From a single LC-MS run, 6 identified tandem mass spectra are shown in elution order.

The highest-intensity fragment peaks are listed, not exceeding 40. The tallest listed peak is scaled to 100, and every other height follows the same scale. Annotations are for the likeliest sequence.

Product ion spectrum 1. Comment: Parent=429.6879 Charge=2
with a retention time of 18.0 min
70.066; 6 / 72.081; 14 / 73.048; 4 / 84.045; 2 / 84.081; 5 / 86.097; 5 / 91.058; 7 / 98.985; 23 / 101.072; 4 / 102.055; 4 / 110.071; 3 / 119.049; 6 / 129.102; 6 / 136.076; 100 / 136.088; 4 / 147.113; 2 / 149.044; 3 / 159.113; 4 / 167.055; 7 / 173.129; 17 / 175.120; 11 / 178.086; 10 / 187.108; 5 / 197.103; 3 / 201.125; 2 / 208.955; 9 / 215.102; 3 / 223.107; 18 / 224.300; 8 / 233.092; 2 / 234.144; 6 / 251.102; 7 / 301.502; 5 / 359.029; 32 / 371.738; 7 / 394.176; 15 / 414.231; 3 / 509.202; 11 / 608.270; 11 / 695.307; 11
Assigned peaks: 147.113 [y1 +K], 234.144 [y2 +S], 394.176 [y3 +C[Carbamidomethyl]], 509.202 [y4 +D], 608.270 [y5 +V], 695.307 [y6 +S], 251.102 [b2 +YS], 129.102 [y1-H2O], 233.092 [b2-H2O], 223.107 [a2], 159.113 [SV-CO internal], 187.108 [SV internal], 215.102 [VD internal], 72.081 [imm(V)], 84.081 [imm(K-NH3)], 136.076 [imm(Y)]
Candidates, best first:
1. YSVDC[Carbamidomethyl]SK: 99%
PTMs: carbamidomethylation on C5
Chemical formula: C35H55N9O14S
Calculated monoisotopic mass: 857.3589 Da
Intensity explained: 55%
Bond coverage: 6 of 6

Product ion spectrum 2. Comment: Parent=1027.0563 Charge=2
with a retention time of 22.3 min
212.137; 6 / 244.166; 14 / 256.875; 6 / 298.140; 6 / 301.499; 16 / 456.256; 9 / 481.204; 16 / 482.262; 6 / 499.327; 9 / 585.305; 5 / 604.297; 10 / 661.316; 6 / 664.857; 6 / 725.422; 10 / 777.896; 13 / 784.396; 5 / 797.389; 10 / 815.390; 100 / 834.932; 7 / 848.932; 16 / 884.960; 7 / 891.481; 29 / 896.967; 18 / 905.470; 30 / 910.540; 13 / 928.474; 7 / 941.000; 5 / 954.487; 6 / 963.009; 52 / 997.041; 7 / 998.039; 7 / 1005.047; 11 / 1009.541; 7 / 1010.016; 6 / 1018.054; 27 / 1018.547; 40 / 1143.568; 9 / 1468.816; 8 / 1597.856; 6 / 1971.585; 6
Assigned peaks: 244.166 [y2 +PK], 499.327 [y5 +AAL], 725.422 [y7 +PE], 910.540 [y9 +GK], 1468.816 [y14], 1597.856 [y15 +E], 456.256 [b4], 585.305 [b5 +E], 1143.568 [b10], 664.857 [b12²⁺ +GK], 777.896 [b14²⁺ +PE], 848.932 [b16²⁺ +AA], 905.470 [b17²⁺ +L], 896.967 [b17-NH3²⁺], 1018.054 [precursor-H2O²⁺], 1018.547 [precursor-NH3²⁺], 298.140 [PEA internal], 482.262 [PEAAL internal]
Candidates, best first:
1. RVAEETTRAEGKPEAALPK: 90%
PTMs: none
Chemical formula: C87H149N27O30
Calculated monoisotopic mass: 2052.0964 Da
Intensity explained: 43%
Bond coverage: 7 of 18

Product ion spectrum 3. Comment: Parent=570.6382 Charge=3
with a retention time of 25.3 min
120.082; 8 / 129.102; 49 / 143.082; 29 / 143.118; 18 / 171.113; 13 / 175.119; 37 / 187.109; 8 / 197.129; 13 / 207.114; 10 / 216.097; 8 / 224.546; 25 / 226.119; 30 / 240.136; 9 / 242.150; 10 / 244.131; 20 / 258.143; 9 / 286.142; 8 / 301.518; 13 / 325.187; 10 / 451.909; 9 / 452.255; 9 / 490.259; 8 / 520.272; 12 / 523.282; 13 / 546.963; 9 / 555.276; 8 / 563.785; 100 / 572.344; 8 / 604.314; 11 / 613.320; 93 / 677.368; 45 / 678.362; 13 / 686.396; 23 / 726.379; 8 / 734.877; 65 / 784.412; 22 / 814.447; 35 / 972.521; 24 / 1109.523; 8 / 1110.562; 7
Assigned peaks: 175.119 [y1 +R], 520.272 [y10²⁺], 563.785 [y11²⁺ +S], 613.320 [y12²⁺ +V], 677.368 [y13²⁺ +K], 734.877 [y14²⁺ +D], 490.259 [y14³⁺], 784.412 [y15²⁺ +V], 523.282 [y15³⁺], 143.082 [b2 +AA], 242.150 [b3 +V], 1109.523 [y11-NH3], 555.276 [y11-NH3²⁺], 604.314 [y12-H2O²⁺], 143.118 [AV-CO internal], 171.113 [AV internal], 187.109 [VS internal], 244.131 [DK internal], 286.142 [AVD internal], 120.082 [imm(F)]
Candidates, best first:
1. AAVDKVSFTGSSATGRR: 90%
PTMs: none
Chemical formula: C71H120N24O25
Calculated monoisotopic mass: 1708.8856 Da
Intensity explained: 63%
Bond coverage: 7 of 16

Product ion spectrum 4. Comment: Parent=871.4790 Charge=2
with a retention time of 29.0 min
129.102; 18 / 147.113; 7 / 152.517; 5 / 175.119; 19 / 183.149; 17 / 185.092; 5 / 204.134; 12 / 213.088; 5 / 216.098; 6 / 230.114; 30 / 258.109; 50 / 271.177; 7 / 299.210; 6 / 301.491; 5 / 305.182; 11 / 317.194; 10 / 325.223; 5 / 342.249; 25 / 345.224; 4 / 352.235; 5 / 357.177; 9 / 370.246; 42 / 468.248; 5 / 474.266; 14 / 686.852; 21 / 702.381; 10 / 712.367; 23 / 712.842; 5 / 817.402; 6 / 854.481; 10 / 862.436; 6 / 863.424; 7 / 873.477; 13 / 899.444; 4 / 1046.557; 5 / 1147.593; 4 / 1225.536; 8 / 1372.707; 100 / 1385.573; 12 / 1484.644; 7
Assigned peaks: 175.119 [y1 +R], 345.224 [y3 +VA], 474.266 [y4 +E], 702.381 [y6 +LD], 817.402 [y7 +D], 1046.557 [y9 +TK], 1147.593 [y10 +T], 1372.707 [y13 +PGA], 686.852 [y13²⁺], 271.177 [b3 +KAA], 370.246 [b4 +V], 352.235 [b4-H2O], 342.249 [a4], 230.114 [GAT internal]
Candidates, best first:
1. KAAVPGATTKDLDEVAR: 99%
PTMs: none
Chemical formula: C74H128N22O26
Calculated monoisotopic mass: 1740.9370 Da
Intensity explained: 52%
Bond coverage: 9 of 16

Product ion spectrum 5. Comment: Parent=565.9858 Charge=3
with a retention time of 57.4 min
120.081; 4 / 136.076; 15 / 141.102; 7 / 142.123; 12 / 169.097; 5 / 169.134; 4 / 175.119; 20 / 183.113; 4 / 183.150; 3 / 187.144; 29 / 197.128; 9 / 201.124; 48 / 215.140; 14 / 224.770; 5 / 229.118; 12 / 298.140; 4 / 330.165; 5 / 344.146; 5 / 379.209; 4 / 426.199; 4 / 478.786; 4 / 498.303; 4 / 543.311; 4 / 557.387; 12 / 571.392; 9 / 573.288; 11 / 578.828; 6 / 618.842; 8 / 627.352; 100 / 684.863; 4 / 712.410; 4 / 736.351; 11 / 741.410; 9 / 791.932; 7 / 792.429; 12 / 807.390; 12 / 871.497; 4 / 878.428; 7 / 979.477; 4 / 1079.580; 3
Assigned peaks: 175.119 [y1 +R], 557.387 [y4 +LLR], 478.786 [y8²⁺], 543.311 [y9²⁺ +E], 578.828 [y10²⁺ +A], 627.352 [y11²⁺ +P], 684.863 [y12²⁺ +D], 741.410 [y13²⁺ +L], 791.932 [y14²⁺ +T], 215.140 [b2 +IT], 712.410 [y6-NH3], 618.842 [y11-NH3²⁺], 197.128 [b2-H2O], 187.144 [a2], 141.102 [PA-CO internal], 169.097 [PA internal], 201.124 [LD-CO internal], 229.118 [LD internal], 298.140 [PAE internal], 330.165 [TLD internal], 426.199 [PAEQ internal], 498.303 [DLLR internal], 792.429 [y14²⁺ iso1]
Candidates, best first:
1. ITLDPAEQVGDLLRR: 99%
PTMs: none
Chemical formula: C73H126N22O24
Calculated monoisotopic mass: 1694.9315 Da
Intensity explained: 74%
Bond coverage: 9 of 14

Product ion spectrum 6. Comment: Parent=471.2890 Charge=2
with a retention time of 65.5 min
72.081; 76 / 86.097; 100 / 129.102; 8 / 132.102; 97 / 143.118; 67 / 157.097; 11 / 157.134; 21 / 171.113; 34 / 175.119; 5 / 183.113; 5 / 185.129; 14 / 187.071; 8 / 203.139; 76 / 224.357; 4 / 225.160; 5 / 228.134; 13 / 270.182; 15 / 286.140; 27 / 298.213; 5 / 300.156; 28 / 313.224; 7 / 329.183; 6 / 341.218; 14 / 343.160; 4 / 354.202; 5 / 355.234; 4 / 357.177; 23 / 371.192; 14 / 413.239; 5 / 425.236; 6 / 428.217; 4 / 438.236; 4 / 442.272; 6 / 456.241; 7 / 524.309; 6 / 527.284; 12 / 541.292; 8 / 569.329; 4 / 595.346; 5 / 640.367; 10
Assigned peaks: 132.102 [y1 +L], 203.139 [y2 +A], 171.113 [b2 +AV], 286.140 [b3 +D], 357.177 [b4 +A], 640.367 [b7 +LLG], 185.129 [y2-H2O], 341.218 [y4-H2O], 143.118 [a2], 329.183 [a4], 129.102 [GV-CO internal], 157.097 [GV internal], 187.071 [DA internal], 228.134 [GVA internal], 270.182 [LGV internal], 298.213 [ALL internal], 300.156 [DAL internal], 355.234 [ALLG internal], 413.239 [DALL internal], 72.081 [imm(V)], 86.097 [imm(L/I)]
Candidates, best first:
1. AVDALLGVAL: 99%
PTMs: none
Chemical formula: C43H76N10O13
Calculated monoisotopic mass: 940.5593 Da
Intensity explained: 83%
Bond coverage: 6 of 9

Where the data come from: Sample from Streptomyces peucetius subsp. caesius. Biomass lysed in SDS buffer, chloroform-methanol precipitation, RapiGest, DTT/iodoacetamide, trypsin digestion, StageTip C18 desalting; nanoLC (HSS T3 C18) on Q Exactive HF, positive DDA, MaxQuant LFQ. Protease used: trypsin. For these measurements the instrument was Q Exactive HF and fragmentation was done by HCD.